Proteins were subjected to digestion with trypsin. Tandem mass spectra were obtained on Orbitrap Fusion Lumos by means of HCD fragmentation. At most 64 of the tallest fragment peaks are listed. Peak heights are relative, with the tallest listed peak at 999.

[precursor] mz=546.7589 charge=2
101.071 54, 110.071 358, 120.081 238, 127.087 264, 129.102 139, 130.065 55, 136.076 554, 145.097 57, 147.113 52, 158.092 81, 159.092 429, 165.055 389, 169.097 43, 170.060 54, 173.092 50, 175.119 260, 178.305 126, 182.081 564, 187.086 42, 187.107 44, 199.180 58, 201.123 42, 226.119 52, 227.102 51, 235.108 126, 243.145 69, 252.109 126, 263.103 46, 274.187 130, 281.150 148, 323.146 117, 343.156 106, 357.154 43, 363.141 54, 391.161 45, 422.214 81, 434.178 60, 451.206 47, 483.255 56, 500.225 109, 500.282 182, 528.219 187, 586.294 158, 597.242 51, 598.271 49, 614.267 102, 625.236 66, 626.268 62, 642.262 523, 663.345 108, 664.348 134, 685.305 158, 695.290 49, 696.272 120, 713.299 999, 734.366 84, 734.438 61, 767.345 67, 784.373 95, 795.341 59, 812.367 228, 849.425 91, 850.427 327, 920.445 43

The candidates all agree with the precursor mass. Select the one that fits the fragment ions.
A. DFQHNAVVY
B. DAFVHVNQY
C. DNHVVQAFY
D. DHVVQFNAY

DFQHNAVVY, listed as A. How many b and y ions match? 9 for A, 1 for B, 1 for C and 2 for D.

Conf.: 99%
Labelled peaks: 101.071 [immonium Q], 110.071 [immonium H], 120.081 [immonium F], 136.076 [immonium Y], 182.081 [y(1)], 235.108 [a(2)], 252.109 [HN internal], 263.103 [b(2)], 281.150 [y(2)], 323.146 [HNA internal], 357.154 [b(6)^2], 391.161 [b(3)], 422.214 [HNAV internal], 451.206 [QHNA internal], 500.225 [a(4)], 528.219 [b(4)], 614.267 [a(5)], 625.236 [b(5)-NH3], 642.262 [b(5)], 685.305 [a(6)], 695.290 [b(6)-H2O], 696.272 [b(6)-NH3], 713.299 [b(6)], 784.373 [a(7)], 795.341 [b(7)-NH3], 812.367 [b(7)]